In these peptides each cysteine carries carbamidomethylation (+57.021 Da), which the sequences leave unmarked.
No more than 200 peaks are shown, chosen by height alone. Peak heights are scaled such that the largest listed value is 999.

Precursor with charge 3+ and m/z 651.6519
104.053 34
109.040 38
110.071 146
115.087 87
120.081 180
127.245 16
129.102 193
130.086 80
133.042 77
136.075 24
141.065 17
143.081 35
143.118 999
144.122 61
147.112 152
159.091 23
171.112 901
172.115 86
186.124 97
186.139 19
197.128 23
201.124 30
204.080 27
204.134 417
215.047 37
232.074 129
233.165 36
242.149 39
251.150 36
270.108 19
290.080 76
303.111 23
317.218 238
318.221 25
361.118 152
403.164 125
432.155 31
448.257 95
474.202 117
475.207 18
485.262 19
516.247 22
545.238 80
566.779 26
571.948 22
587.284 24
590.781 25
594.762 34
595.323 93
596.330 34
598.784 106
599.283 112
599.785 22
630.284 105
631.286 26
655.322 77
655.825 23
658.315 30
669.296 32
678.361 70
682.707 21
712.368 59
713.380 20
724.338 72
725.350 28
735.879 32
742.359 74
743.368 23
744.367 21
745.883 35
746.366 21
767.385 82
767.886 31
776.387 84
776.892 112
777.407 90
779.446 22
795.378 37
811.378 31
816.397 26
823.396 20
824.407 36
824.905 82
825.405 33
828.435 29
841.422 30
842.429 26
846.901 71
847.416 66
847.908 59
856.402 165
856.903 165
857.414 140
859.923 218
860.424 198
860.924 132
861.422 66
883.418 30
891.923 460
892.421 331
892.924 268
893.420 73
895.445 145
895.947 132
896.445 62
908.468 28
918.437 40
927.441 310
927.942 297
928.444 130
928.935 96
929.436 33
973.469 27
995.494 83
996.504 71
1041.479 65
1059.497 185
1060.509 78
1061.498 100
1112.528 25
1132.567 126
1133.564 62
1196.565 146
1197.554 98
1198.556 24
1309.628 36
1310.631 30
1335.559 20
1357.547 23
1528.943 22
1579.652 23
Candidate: VAACELLHSMVM(+15.99)FMLGK (prob. 99%)
Modifications: oxidation on M12; Elemental formula: C85H141N21O23S4; Calculated mass: 1951.9392 Da; Mass error: -2.7 ppm; Explained intensity: 81%; Bonds covered: 14 of 16; Protein match: DNA-dependent protein kinase catalytic subunit (PRKDC, P78527); Taxon: Homo sapiens; Order not fixed by the main ion series: E5-L6, S9-M10
Peaks accounted for:
147.112: y1
204.134: y2
317.218: y3
448.257: y4
595.323: y5
742.359: y6
841.422: y7
1059.497: y9
1196.565: y10
598.784: y10++
1309.628: y11
655.322: y11++
776.387: y13++
856.402: y14++
891.923: y15++
927.441: y16++
171.112: b2
242.149: b3
1112.528: b10
129.102: y1-H2O
130.086: y1-NH3
186.124: y2-H2O
678.361: y6-CH4SO
824.407: y7-NH3
908.468: y8-CH4SO
1041.479: y9-H2O
1132.567: y10-CH4SO
767.385: y13-H2O++
859.923: y15-CH4SO++
883.418: y15-NH3++
895.445: y16-CH4SO++
918.437: y16-H2O++
143.118: a2
115.087: internal AA-CO
143.081: internal AA
204.080: internal AC-CO
232.074: internal AC
251.150: internal LH
290.080: internal CE
303.111: internal AAC
361.118: internal ACE
403.164: internal CEL
432.155: internal AACE
474.202: internal ACEL
516.247: internal CELL
104.053: imm. M
110.071: imm. H
120.081: imm. F
133.042: imm. C(cam)
144.122: a2 13C
172.115: b2 13C
318.221: y3 13C
475.207: internal ACEL 13C
596.330: y5 13C
599.283: y10++ 13C
599.785: y10++ 13C2
655.825: y11++ 13C
743.368: y6 13C
744.367: y6 13C2
767.886: y13-H2O++ 13C
776.892: y13++ 13C
825.405: y7-NH3 13C
842.429: y7 13C
856.903: y14++ 13C
860.424: y15-CH4SO++ 13C
860.924: y15-CH4SO++ 13C2
861.422: y15-CH4SO++ 13C3
892.421: y15++ 13C
892.924: y15++ 13C2
893.420: y15++ 13C3
895.947: y16-CH4SO++ 13C
896.445: y16-CH4SO++ 13C2
927.942: y16++ 13C
928.444: y16++ 13C2
1060.509: y9 13C
1133.564: y10-CH4SO 13C
1310.631: y11 13C

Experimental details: The analysed material came from Homo sapiens. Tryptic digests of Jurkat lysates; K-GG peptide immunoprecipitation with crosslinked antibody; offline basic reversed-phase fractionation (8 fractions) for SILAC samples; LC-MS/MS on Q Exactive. Sample conditions: extract: K-GG peptide immunoprecipitation; dose: 15 mg protein input. Proteins were proteolysed with trypsin. MS/MS fragmentation: HCD.